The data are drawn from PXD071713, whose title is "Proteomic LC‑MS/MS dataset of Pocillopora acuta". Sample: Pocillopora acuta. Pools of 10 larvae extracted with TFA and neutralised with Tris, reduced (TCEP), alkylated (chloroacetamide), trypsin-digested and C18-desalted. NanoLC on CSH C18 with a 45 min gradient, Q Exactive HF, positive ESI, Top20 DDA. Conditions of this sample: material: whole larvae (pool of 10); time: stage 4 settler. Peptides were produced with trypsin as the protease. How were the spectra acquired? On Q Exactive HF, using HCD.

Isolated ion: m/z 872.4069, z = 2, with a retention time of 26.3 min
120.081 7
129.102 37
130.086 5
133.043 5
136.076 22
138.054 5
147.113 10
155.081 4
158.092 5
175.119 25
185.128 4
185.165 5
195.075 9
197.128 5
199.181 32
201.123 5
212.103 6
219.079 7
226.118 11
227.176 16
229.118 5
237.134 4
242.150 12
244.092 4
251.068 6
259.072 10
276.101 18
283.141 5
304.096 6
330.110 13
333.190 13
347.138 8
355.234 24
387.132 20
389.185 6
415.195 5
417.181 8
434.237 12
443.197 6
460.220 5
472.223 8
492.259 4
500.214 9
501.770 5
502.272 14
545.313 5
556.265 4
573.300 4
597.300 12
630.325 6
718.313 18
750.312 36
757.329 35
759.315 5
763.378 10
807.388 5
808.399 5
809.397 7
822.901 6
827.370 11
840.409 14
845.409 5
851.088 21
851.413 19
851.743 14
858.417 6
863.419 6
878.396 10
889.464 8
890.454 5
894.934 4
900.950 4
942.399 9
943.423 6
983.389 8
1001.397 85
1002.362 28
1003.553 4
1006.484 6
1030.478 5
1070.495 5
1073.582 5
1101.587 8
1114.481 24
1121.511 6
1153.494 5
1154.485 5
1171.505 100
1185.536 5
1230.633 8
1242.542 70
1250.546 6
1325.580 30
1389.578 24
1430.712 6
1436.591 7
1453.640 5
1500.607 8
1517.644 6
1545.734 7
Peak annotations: y1 175.12, y3 333.19, y4 434.24, y5 597.30, y6 757.33, y8 1001.40, y9 1114.48, y10 1171.51, y11 1242.54, y12 1389.58, y13 1517.64, y13^2 759.32, b2 227.18, b3 355.23, b4 502.27, b5 573.30, b6 630.33, y1-17 158.09, y8-18 983.39, y10-18 1153.49, y10-17 1154.49, y12-64 1325.58, y13-64 1453.64, y13-17 1500.61, y13-18^2 750.31, a2 199.18, a5 545.31, precursor-64^2 840.41, int(M(ox)A) 219.08, int(LQ) 242.15, int(QM(ox)) 276.10, int(QM(ox)A) 347.14, int(LQM(ox)) 389.19, int(LQM(ox)A) 460.22, immonium C(cam) 133.04, immonium Y 136.08
First choice: LLQM(ox)AGIEDC(cam)YTSAR
Certainty: near certain, 99%
Modifications: oxidation on M4 and carbamidomethylation on C10
Chemical formula: C72H118N20O26S2
Mass error: +1.4 ppm
Intensity explained: 58%
Backbone bonds with an ion: 11 of 14
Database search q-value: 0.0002
Observed mass: 1742.799 Da
Order not fixed by the main ion series: E8-D9, S13-A14